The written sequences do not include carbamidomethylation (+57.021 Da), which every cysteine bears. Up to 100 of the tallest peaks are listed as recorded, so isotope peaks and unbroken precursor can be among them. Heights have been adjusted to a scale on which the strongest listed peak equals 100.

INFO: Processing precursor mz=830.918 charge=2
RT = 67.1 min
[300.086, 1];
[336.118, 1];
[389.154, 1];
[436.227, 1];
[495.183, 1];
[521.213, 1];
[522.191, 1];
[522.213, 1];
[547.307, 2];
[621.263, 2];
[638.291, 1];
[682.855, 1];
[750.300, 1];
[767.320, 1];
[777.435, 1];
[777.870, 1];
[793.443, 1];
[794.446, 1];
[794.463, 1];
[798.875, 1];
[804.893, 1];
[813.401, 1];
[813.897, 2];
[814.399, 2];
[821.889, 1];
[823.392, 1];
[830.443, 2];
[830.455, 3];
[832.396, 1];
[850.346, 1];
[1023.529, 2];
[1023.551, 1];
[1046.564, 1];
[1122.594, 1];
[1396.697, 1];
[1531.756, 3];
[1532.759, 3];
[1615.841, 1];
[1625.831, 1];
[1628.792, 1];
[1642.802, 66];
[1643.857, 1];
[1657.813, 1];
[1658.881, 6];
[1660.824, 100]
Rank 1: QHSADVETFVSEAIK (tentative)
Neutral mass: 1659.821 Da
Matched peaks:
521.213 → b5-H2O
522.191 → b5-NH3
522.213 → b5-H2O 13C
547.307 → y5
621.263 → b6-NH3
638.291 → b6
750.300 → b7-NH3
767.320 → b7
793.443 → y7
794.446 → y7 13C
1023.529 → y9
1122.594 → y10
1660.824 → precursor

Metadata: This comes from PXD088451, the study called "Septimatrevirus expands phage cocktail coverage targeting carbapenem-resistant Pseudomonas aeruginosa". enzyme=trypsin. The instrument used was timsTOF HT.